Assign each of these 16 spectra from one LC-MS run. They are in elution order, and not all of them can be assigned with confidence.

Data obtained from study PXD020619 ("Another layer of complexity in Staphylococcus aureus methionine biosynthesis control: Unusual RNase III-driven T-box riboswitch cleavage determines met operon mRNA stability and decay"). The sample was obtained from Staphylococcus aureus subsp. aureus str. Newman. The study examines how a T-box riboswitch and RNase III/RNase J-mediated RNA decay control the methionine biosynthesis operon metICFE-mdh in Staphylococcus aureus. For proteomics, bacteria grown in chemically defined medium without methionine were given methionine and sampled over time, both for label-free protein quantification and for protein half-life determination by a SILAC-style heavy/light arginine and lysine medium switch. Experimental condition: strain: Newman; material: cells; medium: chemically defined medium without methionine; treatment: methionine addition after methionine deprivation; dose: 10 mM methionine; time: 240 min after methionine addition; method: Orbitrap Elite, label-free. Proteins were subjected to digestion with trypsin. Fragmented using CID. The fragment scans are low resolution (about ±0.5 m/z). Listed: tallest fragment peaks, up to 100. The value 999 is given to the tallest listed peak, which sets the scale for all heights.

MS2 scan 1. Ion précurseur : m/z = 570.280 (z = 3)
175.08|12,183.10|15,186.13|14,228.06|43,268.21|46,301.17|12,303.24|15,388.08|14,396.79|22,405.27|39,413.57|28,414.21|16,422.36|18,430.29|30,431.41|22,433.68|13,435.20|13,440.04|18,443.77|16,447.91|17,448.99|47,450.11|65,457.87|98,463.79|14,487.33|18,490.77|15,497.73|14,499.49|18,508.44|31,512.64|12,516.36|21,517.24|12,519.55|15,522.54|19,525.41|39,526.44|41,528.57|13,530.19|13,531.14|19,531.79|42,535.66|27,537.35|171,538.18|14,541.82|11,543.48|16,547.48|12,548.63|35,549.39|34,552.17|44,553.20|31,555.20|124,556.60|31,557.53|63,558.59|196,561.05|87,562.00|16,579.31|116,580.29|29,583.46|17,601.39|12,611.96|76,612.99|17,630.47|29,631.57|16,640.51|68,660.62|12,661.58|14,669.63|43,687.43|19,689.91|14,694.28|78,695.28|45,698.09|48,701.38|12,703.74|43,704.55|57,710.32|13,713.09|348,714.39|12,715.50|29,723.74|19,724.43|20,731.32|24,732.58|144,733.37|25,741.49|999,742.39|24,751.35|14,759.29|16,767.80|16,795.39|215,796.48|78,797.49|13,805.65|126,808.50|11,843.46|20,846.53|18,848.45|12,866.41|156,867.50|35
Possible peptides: unassigned

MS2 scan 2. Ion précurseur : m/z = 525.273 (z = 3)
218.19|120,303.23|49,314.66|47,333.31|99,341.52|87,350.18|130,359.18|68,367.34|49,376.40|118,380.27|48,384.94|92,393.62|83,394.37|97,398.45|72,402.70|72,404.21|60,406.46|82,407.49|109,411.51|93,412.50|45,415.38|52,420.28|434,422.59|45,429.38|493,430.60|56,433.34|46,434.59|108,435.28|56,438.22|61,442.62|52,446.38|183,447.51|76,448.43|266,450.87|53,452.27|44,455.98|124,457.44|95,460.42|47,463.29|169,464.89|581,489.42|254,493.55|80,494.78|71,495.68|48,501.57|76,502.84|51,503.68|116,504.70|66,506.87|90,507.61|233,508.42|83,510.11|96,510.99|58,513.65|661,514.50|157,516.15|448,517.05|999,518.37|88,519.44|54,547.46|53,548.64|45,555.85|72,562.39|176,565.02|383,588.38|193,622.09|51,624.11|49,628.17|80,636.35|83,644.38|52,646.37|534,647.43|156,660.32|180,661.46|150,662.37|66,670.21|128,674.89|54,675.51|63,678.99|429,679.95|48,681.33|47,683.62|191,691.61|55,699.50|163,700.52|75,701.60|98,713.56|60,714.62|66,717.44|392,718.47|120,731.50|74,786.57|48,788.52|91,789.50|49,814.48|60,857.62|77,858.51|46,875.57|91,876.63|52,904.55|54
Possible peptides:
1) AHK(+57.02)FSASAAEAIDAK	0.35
2) (+57.02)-AHKFSASAAEAIDAK	0.25
3) AH(+57.02)KFSASAAEAIDAK	0.15
Interpreted peaks, assuming the first: 517.05 y11(2+) or y5; 464.89 b9(2+); 646.37 y6; 429.38 b8(2+); 420.28 b8-H2O(2+); 678.99 b13(2+); 717.44 y7; 565.02 b11(2+); 683.62 y13(2+); 446.38 y4; 699.50 b6; 647.43 y6 isotope; 455.98 b9-H2O(2+) or y13(3+); 718.47 y7 isotope; 218.19 y2; 333.31 y3; 394.37 b3; 384.94 b7-H2O(2+); 875.57 y9; 788.52 y8; 393.62 b7(2+); 447.51 y4 isotope; 700.52 b6 isotope; 876.63 y9 isotope; 789.50 y8 isotope; 786.57 b7

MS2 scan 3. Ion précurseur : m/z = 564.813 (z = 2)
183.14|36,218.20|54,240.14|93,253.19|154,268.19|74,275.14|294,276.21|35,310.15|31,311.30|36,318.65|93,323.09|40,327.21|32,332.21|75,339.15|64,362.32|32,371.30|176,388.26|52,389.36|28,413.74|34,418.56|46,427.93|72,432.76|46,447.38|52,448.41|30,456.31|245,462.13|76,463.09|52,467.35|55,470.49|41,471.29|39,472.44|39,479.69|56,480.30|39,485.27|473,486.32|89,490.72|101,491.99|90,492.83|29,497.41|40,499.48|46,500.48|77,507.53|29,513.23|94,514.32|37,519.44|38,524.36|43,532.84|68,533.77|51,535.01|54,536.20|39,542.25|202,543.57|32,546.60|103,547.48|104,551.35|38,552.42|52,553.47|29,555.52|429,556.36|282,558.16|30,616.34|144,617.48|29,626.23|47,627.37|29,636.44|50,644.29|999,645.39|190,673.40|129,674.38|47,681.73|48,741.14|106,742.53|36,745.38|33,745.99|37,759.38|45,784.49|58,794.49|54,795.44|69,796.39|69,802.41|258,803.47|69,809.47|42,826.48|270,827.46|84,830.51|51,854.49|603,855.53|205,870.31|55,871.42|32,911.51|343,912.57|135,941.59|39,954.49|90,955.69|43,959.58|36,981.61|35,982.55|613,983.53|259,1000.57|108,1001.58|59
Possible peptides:
1) (+57.02)-LREGMPIGAK	0.90
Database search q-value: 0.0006
Protein match: Large ribosomal subunit protein uL5 (rplE, A6QJ80)
Order taken from the database: L1-R2
Interpreted peaks: 644.29 b5; 982.55 b9; 854.49 b7; 485.27 y5; 555.52 precursor-H2O(2+); 911.51 b8; 275.14 y3; 826.48 a7; 983.53 b9 isotope; 802.41 y8; 456.31 b3; 855.53 b7 isotope; 645.39 b5 isotope; 371.30 b6(2+) or y4-NH3; 616.34 y6; 912.57 b8 isotope; 673.40 y7; 513.23 b4; 954.49 a9; 491.99 b9(2+); 486.32 y5 isotope; 803.47 y8 isotope; 784.49 y8-H2O; 218.20 y2; 388.26 y4; 674.38 y7 isotope; 626.23 b5-H2O; 514.32 b4 isotope; 327.21 b2; 310.15 b2-NH3; 617.48 y6 isotope

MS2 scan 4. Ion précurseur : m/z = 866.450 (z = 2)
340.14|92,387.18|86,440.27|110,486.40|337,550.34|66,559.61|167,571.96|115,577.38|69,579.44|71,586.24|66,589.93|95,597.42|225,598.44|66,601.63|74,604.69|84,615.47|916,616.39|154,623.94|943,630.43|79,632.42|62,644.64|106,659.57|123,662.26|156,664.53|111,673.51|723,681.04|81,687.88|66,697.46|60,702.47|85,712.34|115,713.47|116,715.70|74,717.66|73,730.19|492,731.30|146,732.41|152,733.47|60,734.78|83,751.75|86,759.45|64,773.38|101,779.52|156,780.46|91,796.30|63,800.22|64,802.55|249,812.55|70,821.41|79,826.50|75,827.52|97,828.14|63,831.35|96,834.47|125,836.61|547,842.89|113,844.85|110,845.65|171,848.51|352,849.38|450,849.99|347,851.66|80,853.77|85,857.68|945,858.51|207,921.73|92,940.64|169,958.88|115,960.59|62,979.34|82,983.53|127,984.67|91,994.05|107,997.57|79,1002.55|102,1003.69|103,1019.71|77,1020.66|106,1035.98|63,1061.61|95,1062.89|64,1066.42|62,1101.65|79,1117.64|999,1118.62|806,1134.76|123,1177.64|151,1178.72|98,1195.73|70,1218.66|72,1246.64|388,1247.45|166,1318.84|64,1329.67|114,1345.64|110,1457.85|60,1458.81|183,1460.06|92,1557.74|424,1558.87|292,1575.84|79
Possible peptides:
1) (+57.02)-VFYQHNRDEVIVR	0.65
2) VFYQH(+57.02)NRDEVIVR	0.05
Interpreted peaks, assuming the first: 1117.64 b8; 857.68 precursor-H2O(2+); 623.94 b9(2+); 615.47 y5; 1118.62 b8 isotope; 673.51 b10(2+); 730.19 b11(2+); 1557.74 b12; 1246.64 b9; 486.40 y4; 597.42 y5-H2O; 1458.81 b11; 1247.45 b9 isotope; 779.52 b12(2+) or y12-H2O(2+); 616.39 y5 isotope; 732.41 b5; 713.47 y6-NH3; 1345.64 b10; 1002.55 b7; 1575.84 y12; 1218.66 a9; 577.38 b4-H2O; 733.47 b5 isotope

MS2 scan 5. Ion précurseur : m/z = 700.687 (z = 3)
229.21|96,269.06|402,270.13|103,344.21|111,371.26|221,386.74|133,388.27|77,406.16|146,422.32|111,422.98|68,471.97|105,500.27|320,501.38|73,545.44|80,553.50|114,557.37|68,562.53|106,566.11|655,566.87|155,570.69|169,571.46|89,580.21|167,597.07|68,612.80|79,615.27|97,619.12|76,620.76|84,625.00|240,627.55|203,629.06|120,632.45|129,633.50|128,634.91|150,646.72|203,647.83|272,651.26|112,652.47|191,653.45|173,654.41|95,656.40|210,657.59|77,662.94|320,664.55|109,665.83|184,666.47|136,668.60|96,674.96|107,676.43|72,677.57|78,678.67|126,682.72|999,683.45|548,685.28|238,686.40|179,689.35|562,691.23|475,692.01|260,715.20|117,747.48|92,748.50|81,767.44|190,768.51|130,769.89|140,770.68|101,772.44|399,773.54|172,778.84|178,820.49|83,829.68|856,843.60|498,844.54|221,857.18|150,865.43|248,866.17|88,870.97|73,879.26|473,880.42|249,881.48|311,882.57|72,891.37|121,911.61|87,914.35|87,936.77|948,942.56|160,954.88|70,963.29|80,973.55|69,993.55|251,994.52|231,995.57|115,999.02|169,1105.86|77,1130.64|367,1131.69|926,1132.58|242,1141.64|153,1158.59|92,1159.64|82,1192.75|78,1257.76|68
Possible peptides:
1) NNDVTQHVSYVASK(+57.02)EPVR	0.60
2) NNDVTQHVSYVASKE(+57.02)PVR	0.15
Interpreted peaks, assuming the first: 936.77 y16(2+); 829.68 y14(2+); 843.60 y7; 879.26 y15(2+); 772.44 y6; 500.27 y4; 662.94 y17(3+); 993.55 y17(2+); 865.43 b15(2+); 685.28 y5; 844.54 y7 isotope; 371.26 y3; 646.72 y11(2+); 778.84 y13(2+); 773.54 y6 isotope; 942.56 y8; 891.37 b8-NH3; 715.20 y12(2+); 553.50 y9(2+) or y14(3+); 344.21 b3; 471.97 y8(2+); 229.21 b2; 1158.59 b10; 1159.64 b10 isotope; 1192.75 y10; 501.38 y4 isotope; 597.07 y10(2+); 1257.76 b11

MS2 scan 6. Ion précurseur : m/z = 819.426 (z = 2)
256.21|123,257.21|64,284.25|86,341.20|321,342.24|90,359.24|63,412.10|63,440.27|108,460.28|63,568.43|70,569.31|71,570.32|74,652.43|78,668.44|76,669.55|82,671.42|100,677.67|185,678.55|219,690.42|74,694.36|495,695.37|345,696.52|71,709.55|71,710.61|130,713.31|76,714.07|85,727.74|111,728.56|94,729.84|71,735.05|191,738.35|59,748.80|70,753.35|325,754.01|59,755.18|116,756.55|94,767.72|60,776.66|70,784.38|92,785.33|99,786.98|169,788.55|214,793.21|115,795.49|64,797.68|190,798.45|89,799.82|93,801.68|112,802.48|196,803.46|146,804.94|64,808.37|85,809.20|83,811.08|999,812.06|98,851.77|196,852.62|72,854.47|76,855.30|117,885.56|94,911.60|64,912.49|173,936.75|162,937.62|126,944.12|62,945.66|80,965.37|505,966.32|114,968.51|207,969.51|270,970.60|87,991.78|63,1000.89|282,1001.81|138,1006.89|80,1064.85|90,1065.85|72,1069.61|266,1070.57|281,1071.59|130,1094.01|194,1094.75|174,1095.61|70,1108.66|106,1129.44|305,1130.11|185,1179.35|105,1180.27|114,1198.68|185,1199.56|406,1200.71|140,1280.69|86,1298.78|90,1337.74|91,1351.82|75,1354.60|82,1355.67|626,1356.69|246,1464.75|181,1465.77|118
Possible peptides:
1) (+57.02)-IIGVETGGC(+57.02)PHTAIR	0.70
Interpreted peaks: 694.36 y6; 341.20 b3; 1069.61 y10; 968.51 y9; 1198.68 y11; 256.21 a2; 440.27 b4; 784.38 b8; 1337.74 y13-NH3; 284.25 b2; 1280.69 y12-NH3; 1354.60 y13; 652.43 b6-H2O; 854.47 y7; 569.31 b5; 709.55 b7-H2O; 911.60 y8; 359.24 y3; 460.28 y4

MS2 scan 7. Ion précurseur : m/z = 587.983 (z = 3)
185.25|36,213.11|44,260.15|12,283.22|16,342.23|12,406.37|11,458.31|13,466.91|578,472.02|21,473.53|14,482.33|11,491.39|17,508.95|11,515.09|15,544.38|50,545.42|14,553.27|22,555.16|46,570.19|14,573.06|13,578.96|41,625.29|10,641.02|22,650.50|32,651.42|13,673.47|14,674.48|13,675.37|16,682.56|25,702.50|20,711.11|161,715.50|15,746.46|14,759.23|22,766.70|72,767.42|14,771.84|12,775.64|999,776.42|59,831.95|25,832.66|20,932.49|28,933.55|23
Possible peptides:
1) VIEGNSGLFVAMPSK(+57.02)R	0.60
2) VIEGNSGLFVAM(+57.02)PSKR	0.15
Interpreted peaks, assuming the first: 775.64 y14(2+); 711.11 y13(2+); 555.16 y15(3+); 213.11 b2; 185.25 a2; 682.56 y12(2+); 831.95 y15(2+); 553.27 y9(2+)

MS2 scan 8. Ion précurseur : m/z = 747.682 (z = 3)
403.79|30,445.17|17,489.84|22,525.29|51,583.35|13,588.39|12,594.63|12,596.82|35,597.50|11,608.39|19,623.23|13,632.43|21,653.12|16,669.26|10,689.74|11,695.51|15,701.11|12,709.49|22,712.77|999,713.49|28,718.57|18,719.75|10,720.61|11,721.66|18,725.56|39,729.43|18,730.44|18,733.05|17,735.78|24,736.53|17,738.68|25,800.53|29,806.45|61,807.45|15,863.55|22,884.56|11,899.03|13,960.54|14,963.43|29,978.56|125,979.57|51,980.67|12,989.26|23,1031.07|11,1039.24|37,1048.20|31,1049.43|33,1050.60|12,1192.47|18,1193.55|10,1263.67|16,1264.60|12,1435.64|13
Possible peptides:
1) VTHISMMYNDAN(+0.98)GPTYQAVK	0.99
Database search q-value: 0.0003
Protein match: Uncharacterized protein (NWMN_0585, A0A0H3KET4)
Order taken from the database: V1-M7, N9-D10, P14-V19
Interpreted peaks: 712.77 y13-H2O(2+) or y13-NH3(2+); 978.56 y9; 806.45 y7; 525.29 y10(2+); 979.57 y9 isotope; 1039.24 b19-H2O(2+); 596.82 b10(2+); 1049.43 y10; 1048.20 b19(2+); 403.79 y7(2+); 800.53 b7; 963.43 b8; 489.84 y9(2+); 863.55 y8; 632.43 b11(2+); 807.45 y7 isotope; 1050.60 y10 isotope

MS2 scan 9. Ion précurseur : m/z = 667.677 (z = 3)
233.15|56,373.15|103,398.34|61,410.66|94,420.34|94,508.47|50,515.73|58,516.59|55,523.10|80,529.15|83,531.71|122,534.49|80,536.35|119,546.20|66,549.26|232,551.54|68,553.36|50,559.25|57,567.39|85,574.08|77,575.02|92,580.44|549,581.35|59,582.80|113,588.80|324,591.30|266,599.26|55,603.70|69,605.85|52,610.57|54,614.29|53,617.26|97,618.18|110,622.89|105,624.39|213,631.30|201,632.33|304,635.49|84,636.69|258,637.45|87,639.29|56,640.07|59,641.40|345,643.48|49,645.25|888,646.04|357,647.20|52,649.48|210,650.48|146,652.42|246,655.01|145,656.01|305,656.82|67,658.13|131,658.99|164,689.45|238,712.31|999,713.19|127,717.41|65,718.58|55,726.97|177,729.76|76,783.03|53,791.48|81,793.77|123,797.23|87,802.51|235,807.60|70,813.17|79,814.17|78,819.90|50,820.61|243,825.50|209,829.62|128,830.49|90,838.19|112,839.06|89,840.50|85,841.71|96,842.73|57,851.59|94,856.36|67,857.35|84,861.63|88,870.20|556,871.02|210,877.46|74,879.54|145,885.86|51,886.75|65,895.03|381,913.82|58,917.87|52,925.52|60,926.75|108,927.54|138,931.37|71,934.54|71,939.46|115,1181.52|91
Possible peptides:
1) (+57.02)-LKVPEPVNQNIYEMNR	0.45
2) LK(+57.02)VPEPVNQNIYEMNR	0.20
Interpreted peaks, assuming the first: 712.31 y5; 645.25 b11(2+); 588.80 b10(2+); 591.30 y9(2+); 820.61 b7; 689.45 y11(2+); 802.51 y13(2+) or b7-H2O; 549.26 y4; 624.39 b5; 825.50 y6; 726.97 b12(2+); 713.19 y5 isotope; 939.46 y7; 420.34 y3; 1181.52 y9; 791.48 b13(2+); 534.49 y8(2+); 934.54 b8; 398.34 b3

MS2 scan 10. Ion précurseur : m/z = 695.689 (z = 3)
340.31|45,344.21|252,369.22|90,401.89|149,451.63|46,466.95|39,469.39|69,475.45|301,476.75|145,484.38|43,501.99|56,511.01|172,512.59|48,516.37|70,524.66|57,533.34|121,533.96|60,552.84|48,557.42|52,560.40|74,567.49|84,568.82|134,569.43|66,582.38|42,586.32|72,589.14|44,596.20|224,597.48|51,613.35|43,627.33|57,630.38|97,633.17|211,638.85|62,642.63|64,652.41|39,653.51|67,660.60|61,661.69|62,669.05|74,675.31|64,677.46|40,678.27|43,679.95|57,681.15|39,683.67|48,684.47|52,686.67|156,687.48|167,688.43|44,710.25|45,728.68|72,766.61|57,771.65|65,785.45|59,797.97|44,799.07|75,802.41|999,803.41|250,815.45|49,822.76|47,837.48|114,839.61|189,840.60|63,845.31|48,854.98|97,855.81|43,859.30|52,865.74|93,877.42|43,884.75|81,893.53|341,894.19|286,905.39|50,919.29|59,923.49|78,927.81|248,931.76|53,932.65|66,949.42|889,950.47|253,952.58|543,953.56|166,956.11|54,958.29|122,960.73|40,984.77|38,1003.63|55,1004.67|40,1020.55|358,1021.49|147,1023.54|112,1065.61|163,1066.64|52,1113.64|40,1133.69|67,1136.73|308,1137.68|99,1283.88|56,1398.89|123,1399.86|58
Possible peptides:
1) GIEPNKAEIIAFN(+0.98)GNFHGR	0.99
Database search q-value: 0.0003
Protein match: Ornithine aminotransferase 2 (rocD2, P60297)
Order taken from the database: G1-I2, P4-E8
Interpreted peaks: 802.41 y7; 949.42 y8; 952.58 b9; 1020.55 y9; 893.53 y16(2+); 1136.73 b11; 475.45 y8(2+); 950.47 y8 isotope; 344.21 y6(2+); 803.41 y7 isotope; 927.81 b17(2+); 596.20 y16(3+); 839.61 b8; 511.01 y9(2+); 687.48 y6; 953.56 b9 isotope; 1065.61 b10; 401.89 y7(2+); 1021.49 y9 isotope; 476.75 b9(2+); 568.82 b11(2+); 1398.89 b13; 958.29 y17(2+); 533.34 b10(2+); 1137.68 b11 isotope; 630.38 y5; 369.22 y3; 567.49 y10(2+); 884.75 y16-H2O(2+); 516.37 y4; 1133.69 y10; 840.60 b8 isotope; 1399.86 b13 isotope; 1283.88 b12; 956.11 b18(2+); 1066.64 b10 isotope

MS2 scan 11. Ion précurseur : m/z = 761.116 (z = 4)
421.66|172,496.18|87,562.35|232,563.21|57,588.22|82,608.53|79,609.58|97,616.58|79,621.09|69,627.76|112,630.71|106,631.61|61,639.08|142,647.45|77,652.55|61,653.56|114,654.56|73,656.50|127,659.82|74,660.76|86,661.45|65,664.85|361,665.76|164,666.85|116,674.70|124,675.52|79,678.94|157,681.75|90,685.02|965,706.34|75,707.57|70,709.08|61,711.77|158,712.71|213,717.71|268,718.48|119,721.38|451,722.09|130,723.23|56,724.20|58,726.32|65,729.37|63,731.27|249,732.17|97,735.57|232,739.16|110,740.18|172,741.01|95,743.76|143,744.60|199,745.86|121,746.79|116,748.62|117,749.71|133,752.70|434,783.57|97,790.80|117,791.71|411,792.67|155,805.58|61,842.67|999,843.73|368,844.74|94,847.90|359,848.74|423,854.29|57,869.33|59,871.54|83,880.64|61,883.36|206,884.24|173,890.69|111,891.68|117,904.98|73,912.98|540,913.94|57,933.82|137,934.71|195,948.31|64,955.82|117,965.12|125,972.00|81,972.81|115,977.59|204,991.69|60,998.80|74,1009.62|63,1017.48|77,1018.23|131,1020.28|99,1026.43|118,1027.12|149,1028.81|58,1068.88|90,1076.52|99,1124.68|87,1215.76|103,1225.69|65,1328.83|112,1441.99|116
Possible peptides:
1) WNHNEPLVGQTALFESGAHFN(+0.98)PSQGFR	0.30
2) WNHNEPLVGQTALFESGAHFNPSQ(+0.98)GFR	0.25
3) WN(+0.98)HNEPLVGQTALFESGAHFNPSQGFR	0.05
4) WNHN(+0.98)EPLVGQTALFESGAHFNPSQGFR	0.05
Interpreted peaks, assuming the first: 685.02 y19(3+); 791.71 y14(2+); 847.90 y15(2+); 717.71 y13(2+) or y20(3+); 883.36 y16(2+); 639.08 b11(2+); 933.82 y17(2+); 722.09 b13-H2O(2+); 1026.43 y19(2+); 1215.76 b22-H2O(2+); 1017.48 y19-H2O(2+)

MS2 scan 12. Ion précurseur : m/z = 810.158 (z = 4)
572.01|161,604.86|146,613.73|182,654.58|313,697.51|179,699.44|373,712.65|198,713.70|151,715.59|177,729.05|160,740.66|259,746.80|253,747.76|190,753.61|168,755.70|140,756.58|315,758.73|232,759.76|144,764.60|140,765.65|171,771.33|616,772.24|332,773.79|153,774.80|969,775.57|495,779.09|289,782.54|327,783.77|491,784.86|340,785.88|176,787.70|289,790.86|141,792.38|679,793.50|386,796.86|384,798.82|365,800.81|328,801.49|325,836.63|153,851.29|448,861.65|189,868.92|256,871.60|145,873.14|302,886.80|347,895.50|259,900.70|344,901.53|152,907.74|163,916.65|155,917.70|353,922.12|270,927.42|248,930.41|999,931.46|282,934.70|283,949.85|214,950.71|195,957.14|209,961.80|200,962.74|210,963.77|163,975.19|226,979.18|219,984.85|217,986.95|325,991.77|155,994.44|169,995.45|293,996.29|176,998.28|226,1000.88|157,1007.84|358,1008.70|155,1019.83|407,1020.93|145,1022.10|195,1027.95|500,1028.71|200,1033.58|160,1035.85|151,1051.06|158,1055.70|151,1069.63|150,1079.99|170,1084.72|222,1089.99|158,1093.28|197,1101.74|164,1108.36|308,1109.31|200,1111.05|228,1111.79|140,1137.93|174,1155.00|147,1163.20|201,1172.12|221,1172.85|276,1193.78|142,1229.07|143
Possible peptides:
1) FHNGINVIGTGQTYTSGIKN(+0.98)GLIDDFDIAR	0.45
2) FHN(+0.98)GINVIGTGQTYTSGIKNGLIDDFDIAR	0.10
3) FHNGINVIGTGQ(+0.98)TYTSGIKNGLIDDFDIAR	0.05
Interpreted peaks, assuming the first: 851.29 y7; 782.54 b7; 895.50 b8; 1172.12 y22(2+); 1093.28 y20(2+)

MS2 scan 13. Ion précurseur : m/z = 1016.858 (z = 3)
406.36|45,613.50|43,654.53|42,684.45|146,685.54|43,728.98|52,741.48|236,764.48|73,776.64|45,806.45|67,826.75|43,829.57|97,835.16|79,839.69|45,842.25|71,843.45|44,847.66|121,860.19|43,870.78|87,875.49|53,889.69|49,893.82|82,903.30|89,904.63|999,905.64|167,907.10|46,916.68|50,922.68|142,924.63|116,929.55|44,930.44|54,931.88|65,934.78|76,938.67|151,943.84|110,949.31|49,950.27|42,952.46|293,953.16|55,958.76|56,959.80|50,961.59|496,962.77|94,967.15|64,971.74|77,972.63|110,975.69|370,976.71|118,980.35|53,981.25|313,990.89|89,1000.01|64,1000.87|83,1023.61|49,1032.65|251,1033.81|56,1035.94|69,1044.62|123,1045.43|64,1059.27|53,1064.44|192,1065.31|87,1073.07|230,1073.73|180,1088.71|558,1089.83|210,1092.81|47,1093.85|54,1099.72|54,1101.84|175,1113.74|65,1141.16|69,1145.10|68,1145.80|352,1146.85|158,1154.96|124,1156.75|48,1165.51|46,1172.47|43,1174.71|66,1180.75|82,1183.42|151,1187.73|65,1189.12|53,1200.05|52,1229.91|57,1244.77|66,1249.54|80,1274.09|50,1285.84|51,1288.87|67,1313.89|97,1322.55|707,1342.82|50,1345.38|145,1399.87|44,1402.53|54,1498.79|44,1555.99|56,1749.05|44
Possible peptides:
1) EYIPSVE(+57.02)AGLKDAMENGVLAGYPLIDVK	0.45
2) EYIPSVEAGLK(+57.02)DAMENGVLAGYPLIDVK	0.05
3) EYIPSVEAGLKDAM(+57.02)ENGVLAGYPLIDVK	0.05
Interpreted peaks, assuming the first: 904.63 y8; 1322.55 y25(2+); 1088.71 y10; 975.69 y9; 981.25 b18(2+); 1073.07 b20(2+); 1089.83 y10 isotope; 1101.84 b21(2+); 905.64 y8 isotope; 1183.42 b22(2+); 684.45 y6; 922.68 b17-H2O(2+); 847.66 y7; 976.71 y9 isotope; 829.57 y7-H2O; 903.30 y17(2+) or b16(2+); 1180.75 y22(2+); 1187.73 y11; 967.15 y18(2+); 1402.53 b26(2+); 875.49 b7; 1342.82 b12-NH3; 1023.61 y19(2+); 406.36 b3; 685.54 y6 isotope

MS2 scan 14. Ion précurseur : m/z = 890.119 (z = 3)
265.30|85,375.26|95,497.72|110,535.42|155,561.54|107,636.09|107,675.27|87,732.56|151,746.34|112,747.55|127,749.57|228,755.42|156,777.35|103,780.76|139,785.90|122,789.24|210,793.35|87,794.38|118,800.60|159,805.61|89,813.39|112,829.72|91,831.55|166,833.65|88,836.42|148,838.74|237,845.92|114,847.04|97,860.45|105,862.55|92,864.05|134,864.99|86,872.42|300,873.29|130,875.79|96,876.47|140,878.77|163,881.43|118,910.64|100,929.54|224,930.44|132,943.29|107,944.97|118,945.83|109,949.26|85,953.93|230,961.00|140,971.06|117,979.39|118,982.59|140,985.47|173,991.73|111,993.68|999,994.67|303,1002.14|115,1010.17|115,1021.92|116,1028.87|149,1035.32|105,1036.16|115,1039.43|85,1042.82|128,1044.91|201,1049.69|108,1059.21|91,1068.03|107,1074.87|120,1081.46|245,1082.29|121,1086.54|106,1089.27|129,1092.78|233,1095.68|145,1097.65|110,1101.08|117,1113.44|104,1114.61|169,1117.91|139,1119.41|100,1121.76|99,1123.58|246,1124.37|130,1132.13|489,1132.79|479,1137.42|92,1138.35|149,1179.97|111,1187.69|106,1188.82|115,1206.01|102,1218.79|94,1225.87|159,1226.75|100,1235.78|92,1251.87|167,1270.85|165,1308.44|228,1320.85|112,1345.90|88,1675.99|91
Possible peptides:
1) EYLPFESLILDLNQPFDVTE(+57.02)TK	0.55
2) EYLPFESLILDLNQPFDVTETK(+57.02)	0.15
3) EYLPFESLILDLNQPFD(+57.02)VTETK	0.05
Interpreted peaks, assuming the first: 993.68 y8; 1132.13 y19(2+); 994.67 y8 isotope; 838.74 b14(2+); 1092.78 b9; 749.57 y6; 789.24 y13(2+); 535.42 y4; 732.56 y12(2+) or y6-NH3; 1188.82 y20(2+); 1010.17 y17(2+); 845.92 y14(2+); 1320.85 b11; 1068.03 b18(2+); 561.54 y9(2+); 1121.76 y9; 1235.78 y10; 1675.99 b14; 675.27 y11(2+); 265.30 a2

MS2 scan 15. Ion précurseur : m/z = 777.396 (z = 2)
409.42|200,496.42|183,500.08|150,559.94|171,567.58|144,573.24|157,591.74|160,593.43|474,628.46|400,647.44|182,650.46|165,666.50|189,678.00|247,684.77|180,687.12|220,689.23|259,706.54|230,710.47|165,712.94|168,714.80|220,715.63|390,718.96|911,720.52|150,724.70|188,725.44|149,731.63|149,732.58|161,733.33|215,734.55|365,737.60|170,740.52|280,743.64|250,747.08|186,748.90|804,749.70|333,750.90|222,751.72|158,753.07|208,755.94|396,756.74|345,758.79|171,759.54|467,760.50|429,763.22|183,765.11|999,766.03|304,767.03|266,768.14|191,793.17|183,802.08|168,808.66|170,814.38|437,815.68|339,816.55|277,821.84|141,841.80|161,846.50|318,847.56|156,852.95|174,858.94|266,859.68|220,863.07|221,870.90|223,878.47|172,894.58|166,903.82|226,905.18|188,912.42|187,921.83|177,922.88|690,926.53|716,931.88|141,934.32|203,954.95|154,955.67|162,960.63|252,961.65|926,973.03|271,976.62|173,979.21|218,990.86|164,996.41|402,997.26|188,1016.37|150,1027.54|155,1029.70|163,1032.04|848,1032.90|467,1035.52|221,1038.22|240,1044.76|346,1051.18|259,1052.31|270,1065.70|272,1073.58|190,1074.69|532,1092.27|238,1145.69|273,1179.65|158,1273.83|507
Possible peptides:
1) (+57.02)-SIEQIDAFLAQYV	0.35
Interpreted peaks: 961.65 b8; 926.53 y8; 1074.69 b9; 1273.83 b11; 593.43 y5; 814.38 b7; 628.46 b5; 740.52 y6; 1145.69 b10; 409.42 y3; 725.44 b6-H2O

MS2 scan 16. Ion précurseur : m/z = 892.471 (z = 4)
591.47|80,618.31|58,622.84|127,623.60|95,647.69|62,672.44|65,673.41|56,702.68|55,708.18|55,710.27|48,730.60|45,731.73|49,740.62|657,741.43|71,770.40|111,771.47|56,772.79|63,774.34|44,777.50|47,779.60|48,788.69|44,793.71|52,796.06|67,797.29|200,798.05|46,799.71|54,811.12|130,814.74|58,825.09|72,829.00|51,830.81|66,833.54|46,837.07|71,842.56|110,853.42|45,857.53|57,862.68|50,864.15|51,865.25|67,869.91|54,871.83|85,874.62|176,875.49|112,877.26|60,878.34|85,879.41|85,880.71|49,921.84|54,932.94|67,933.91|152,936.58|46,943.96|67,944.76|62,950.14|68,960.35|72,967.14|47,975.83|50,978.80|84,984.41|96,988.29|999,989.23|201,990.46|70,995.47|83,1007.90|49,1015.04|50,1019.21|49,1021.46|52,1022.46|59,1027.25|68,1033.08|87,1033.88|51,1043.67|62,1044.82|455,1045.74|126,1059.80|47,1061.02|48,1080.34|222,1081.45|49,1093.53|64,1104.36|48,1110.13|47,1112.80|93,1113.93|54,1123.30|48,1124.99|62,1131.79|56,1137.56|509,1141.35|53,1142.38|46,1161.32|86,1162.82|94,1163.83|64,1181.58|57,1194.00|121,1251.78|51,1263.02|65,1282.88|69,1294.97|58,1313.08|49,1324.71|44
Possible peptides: none found